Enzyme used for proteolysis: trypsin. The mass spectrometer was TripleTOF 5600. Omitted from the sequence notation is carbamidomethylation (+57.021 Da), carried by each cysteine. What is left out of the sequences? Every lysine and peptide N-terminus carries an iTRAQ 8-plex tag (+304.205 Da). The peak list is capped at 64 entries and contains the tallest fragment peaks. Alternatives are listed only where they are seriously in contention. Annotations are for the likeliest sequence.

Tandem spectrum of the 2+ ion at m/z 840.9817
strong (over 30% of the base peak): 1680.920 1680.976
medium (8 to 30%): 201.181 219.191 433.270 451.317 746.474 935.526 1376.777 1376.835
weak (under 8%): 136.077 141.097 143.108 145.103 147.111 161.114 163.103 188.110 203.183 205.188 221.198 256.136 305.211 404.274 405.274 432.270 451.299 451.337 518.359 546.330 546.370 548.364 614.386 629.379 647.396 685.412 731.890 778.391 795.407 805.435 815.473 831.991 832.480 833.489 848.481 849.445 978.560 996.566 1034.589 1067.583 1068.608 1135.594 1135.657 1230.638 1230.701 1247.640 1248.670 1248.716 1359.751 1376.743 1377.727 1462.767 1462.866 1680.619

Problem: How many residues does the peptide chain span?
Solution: It has 9 residues.

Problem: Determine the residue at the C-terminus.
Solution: Lysine (K)

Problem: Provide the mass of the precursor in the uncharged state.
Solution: 1679.949 Da, i.e. (m/z − 1.00728) × 2.

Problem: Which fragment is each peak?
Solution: {"1680.976": "precursor", "433.270": "b1", "935.526": "y5", "746.474": "b4", "451.317": "y1", "1248.716": "y8", "647.396": "b3", "305.211": "tag ion", "614.386": "y2", "833.489": "b5", "1034.589": "y6", "518.359": "a2", "1230.701": "y8-H2O", "996.566": "b6", "832.480": "precursor-NH3(2+)", "848.481": "y4", "978.560": "b6-H2O", "685.412": "y3", "831.991": "precursor-H2O(2+)", "1067.583": "b7", "405.274": "a1", "136.077": "immonium Y"}

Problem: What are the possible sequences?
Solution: {"QITVSYAYK": "confident, 99%"}

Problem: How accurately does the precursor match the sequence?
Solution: Theory gives m/z 840.9927; the error is then -13.0 ppm.

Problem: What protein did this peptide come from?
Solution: RRM domain-containing protein (Ahy_A09g045031, A0A445BLD0), residues 243 to 251 (not unique: other genes encoding it, 3).

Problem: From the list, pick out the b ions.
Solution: b1, b3, b4, b5, b6 and b7.